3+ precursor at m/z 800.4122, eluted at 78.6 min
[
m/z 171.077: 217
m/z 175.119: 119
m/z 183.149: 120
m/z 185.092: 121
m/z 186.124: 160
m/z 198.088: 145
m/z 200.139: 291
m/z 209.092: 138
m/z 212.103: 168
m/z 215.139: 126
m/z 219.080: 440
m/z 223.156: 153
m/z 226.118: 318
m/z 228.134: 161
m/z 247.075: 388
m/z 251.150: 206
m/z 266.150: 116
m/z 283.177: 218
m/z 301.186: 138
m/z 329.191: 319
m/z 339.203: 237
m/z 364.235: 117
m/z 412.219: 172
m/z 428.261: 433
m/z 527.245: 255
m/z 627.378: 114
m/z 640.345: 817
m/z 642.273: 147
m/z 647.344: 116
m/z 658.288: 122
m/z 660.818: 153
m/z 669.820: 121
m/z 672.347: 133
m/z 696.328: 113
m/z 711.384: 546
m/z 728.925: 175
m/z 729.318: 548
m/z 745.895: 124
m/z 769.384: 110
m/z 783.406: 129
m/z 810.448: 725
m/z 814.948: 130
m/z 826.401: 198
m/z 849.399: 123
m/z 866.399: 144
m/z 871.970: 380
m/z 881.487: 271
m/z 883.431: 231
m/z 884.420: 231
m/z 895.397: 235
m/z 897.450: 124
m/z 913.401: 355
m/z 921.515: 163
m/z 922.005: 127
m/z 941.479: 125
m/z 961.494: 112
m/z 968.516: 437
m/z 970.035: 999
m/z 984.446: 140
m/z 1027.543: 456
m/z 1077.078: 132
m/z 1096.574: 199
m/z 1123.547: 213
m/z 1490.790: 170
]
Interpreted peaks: y_1 at 175.119, a_2 at 219.080, b_2 at 247.075, y_12^2+ at 728.925, y_14^2+ at 814.948, y_15^2+ at 871.970, y_17^2+ at 970.035, y_18^2+ at 1027.543, y_19^2+ at 1077.078
Match: DMVDPVNGDTLTERDIIVLQR
ID confidence: 0.90
Modified residues: none | Calculated monoisotopic mass: 2398.2162 Da | Precursor mass error: -0.6 ppm | Intensity explained: 21% | Bond coverage: 7 of 20 | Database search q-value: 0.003 | From protein: Nitric oxide synthase-interacting protein (Nosip, Q9D6T0) | Species: Mus musculus | Order taken from the database: D1-M2, P5-V6, G8-D9, T10-Q20

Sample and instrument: Organism of origin: Mus musculus. The sample: strain: NRAS-mutated mouse melanoma cells; material: cultured melanoma cells; medium: HAM F-12 with 10% fetal bovine serum; extract: anti-ARAF immunoprecipitation, on-bead tryptic digest. Proteins were cut into peptides with trypsin. Instrument used: Q Exactive HF-X. Fragmentation used: HCD.